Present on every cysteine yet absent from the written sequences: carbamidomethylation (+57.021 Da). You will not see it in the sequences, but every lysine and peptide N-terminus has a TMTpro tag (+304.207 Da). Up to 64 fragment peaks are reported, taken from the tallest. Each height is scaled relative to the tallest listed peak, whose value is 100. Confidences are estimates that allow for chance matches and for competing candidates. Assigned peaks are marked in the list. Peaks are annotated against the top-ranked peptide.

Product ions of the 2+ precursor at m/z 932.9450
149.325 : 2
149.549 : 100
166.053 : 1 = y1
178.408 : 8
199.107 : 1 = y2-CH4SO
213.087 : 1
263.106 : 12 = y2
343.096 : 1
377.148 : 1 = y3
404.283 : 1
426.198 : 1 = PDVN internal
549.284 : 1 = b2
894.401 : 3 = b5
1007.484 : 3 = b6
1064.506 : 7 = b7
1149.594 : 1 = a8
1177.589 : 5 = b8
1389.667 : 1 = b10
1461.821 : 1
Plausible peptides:
- EDSEELGLPDVNPM(+15.99) [firm, 99%]
Mods: oxidation on M14; Calculated mass: 1863.8733 Da; Precursor error: +1.2 ppm; Explained intensity: 26%; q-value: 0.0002; Neutral mass: 1863.875 Da; Order not shown by the fragments: E1-D2, S3-E5, P9-D10

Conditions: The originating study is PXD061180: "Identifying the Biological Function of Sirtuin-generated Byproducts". The biological source of the sample is Homo sapiens. Experimental condition: strain: HCT116; material: cell lysate; extract: soluble fraction after 48-58 °C heat gradient; multiplexed treatments: water control, O-acetyl-ADP-ribose, ADP-ribose, nicotinamide, NAD, AMP (1 mM each). Digestion was done with trypsin. Recorded with HCD fragmentation (instrument: Orbitrap Fusion Lumos).